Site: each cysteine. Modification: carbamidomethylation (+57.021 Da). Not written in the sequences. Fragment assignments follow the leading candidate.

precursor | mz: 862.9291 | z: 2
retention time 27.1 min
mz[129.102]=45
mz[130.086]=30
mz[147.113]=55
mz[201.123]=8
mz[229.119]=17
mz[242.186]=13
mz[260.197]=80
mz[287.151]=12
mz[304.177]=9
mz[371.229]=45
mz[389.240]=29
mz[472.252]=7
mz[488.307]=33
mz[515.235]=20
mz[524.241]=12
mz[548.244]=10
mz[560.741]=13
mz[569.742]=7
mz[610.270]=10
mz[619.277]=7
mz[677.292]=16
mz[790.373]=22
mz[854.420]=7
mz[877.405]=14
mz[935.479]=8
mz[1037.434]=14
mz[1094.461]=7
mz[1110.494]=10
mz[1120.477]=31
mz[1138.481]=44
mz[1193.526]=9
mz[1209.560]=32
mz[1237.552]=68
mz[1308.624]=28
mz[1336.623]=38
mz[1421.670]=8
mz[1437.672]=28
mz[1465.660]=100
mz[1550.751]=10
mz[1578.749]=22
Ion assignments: b12 at 1465.660, y2 at 260.197, b10 at 1237.552, y1 at 147.113, y1-H2O at 129.102, y3-H2O at 371.229, b9 at 1138.481, b11 at 1336.623, y4 at 488.307, a10 at 1209.560, b9-H2O at 1120.477, y1-NH3 at 130.086, y3 at 389.240, a12 at 1437.672, a11 at 1308.624, b6 at 790.373, b13 at 1578.749, internal VE at 229.119, b5 at 677.292, b8 at 1037.434, b7 at 877.405, b9-H2O²⁺ at 560.741, y2-H2O at 242.186, b2-NH3 at 287.151, b4 at 548.244, a13 at 1550.751, b10-H2O²⁺ at 610.270, a9 at 1110.494, b2 at 304.177, internal LS at 201.123, y8 at 935.479, y12 at 1421.670, prec-NH3²⁺ at 854.420, b10²⁺ at 619.277, b9²⁺ at 569.742
Leading candidate: FRDEELSCTVVELK [confident, 99%]
Elemental formula: C74H121N19O26S
Calculated mass: 1723.8451 Da
Error: -0.8 ppm
Matched intensity: 94%
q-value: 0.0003
Species: Homo sapiens
Observed mass: 1723.844 Da
Cleavage: one end was not made by the enzyme

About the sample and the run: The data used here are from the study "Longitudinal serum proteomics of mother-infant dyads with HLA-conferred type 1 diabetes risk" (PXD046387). Organism: Homo sapiens. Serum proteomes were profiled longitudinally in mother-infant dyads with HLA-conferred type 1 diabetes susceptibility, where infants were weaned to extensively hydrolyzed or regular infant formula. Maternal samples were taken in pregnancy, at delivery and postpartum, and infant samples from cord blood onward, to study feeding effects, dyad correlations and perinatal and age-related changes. Sample conditions: material: serum; clinical group: HLA-conferred type 1 diabetes risk. Digestion: trypsin. Instrument = Q Exactive HF; fragmentation = HCD.